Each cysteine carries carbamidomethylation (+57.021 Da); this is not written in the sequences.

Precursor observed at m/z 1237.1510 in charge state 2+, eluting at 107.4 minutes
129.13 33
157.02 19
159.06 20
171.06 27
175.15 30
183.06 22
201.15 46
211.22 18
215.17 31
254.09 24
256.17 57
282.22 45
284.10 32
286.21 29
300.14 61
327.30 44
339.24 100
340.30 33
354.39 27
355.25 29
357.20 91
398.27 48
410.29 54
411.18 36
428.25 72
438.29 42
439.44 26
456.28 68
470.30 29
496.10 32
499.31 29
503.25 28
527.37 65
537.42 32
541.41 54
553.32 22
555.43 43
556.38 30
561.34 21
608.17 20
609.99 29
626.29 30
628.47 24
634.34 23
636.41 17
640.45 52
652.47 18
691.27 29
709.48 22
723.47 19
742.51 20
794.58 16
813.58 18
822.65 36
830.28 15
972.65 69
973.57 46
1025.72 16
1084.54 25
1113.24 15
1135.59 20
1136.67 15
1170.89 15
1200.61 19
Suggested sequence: EAVGVVATITPWNYPLQMAVWK
Conf.: high
Modified residues: none | Elemental formula: C117H177N27O30S | Theoretical neutral mass: 2472.2875 Da | Explained intensity: 46% | Order taken from the database: E1-A2, T8-N13, P15-Q17, A19-K22
Matched peaks: y4 at 503.25, y5 at 634.34, y8 at 972.65, y9 at 1135.59, b2 at 201.15, b3 at 300.14, b4 at 357.20, b5 at 456.28, b6 at 555.43, b7 at 626.29, y1-H2O at 129.13, b2-H2O at 183.06, b3-H2O at 282.22, b4-H2O at 339.24, b5-H2O at 438.29, b6-H2O at 537.42, b8-H2O at 709.48, a5 at 428.25, a6 at 527.37, immonium W at 159.06, y8 isotope at 973.57, y9 isotope at 1136.67

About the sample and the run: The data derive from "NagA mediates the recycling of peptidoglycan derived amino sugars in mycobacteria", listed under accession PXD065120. The material is from Mycolicibacterium smegmatis. Proteolysis: trypsin. Spectra were acquired on Orbitrap Fusion. Fragment m/z values are accurate only to about 0.5.